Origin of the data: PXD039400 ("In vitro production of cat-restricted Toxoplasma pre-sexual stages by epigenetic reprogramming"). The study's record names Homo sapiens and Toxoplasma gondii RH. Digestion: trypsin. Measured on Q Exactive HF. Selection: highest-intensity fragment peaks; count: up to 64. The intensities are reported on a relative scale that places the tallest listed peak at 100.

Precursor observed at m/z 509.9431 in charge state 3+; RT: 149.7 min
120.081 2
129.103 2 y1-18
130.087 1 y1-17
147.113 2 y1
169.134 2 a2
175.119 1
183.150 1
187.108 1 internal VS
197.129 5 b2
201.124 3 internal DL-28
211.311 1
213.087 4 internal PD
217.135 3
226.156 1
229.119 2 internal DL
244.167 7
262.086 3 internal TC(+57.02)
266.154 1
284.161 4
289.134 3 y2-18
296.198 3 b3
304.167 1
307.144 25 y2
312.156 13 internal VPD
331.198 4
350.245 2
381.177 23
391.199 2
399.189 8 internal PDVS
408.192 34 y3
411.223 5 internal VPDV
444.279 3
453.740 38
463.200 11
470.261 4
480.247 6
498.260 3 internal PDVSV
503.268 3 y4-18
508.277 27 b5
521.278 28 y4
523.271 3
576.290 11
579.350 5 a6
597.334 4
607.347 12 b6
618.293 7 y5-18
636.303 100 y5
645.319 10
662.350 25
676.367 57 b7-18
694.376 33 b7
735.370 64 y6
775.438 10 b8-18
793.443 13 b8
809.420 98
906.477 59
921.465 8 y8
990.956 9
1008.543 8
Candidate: VPVPDVSVVDLTC(+57.02)K (99%)
Modifications: carbamidomethylation on C13
Precursor error: +3.9 ppm
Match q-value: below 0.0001